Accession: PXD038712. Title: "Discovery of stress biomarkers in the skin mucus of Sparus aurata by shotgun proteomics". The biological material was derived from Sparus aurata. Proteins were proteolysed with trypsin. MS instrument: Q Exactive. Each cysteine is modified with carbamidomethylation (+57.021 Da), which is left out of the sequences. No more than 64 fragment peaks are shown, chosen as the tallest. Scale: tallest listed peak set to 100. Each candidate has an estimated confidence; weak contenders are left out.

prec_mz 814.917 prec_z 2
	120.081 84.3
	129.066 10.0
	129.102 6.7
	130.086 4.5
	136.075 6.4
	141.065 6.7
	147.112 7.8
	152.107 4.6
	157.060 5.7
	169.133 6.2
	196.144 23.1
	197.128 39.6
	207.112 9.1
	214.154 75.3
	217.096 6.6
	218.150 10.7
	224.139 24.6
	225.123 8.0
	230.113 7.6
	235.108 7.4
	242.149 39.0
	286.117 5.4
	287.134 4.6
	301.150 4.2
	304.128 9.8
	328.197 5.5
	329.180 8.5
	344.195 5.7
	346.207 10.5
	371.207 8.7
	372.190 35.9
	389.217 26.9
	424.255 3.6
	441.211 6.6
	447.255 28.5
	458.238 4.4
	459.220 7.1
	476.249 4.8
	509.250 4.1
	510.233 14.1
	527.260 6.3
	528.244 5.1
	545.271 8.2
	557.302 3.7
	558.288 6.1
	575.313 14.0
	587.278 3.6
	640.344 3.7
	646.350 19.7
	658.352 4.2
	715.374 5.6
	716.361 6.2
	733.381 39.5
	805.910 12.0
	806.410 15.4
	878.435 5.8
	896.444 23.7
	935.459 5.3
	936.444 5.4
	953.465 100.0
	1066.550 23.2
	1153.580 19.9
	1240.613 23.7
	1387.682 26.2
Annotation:
  147.112 y1 +K
  218.150 y2 +A
  346.207 y3 +Q
  447.255 y4 +T
  575.313 y5 +Q
  646.350 y6 +A
  953.465 y9 +GYS
  1066.550 y10 +L
  1153.580 y11 +S
  1240.613 y12 +S
  1387.682 y13 +F
  242.149 b2 +QL
  389.217 b3 +F
  476.249 b4 +S
  733.381 b7 +SLG
  896.444 b8 +Y
  129.102 y1-18
  130.086 y1-17
  328.197 y3-18
  329.180 y3-17
  557.302 y5-18
  558.288 y5-17
  935.459 y9-18
  936.444 y9-17
  224.139 b2-18
  225.123 b2-17
  371.207 b3-18
  372.190 b3-17
  458.238 b4-18
  459.220 b4-17
  545.271 b5-18
  658.352 b6-18
  715.374 b7-18
  716.361 b7-17
  878.435 b8-18
  214.154 a2
  805.910 precursor-18^2+
  207.112 int(FS-28)
  217.096 int(FS-18)
  230.113 int(QT)
  235.108 int(FS)
  287.134 int(SAQ)
  301.150 int(AQT)
  120.081 immonium F
  136.075 immonium Y
  806.410 precursor-18^2+ isotope
What it could be:
- QLFSSLGYSAQTQAK (prob. 99%)
Molecular formula: C72H113N19O24 | Explained intensity: 83% | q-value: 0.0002 | Protein match: Serpin peptidase inhibitor, clade A (alpha-1 antiproteinase, antitrypsin), member 1 (SERPINA4, A0A671VHN9) | Position in protein: 123-137 | Observed mass: 1627.819 Da | Residues whose order the peaks leave open: Q1-L2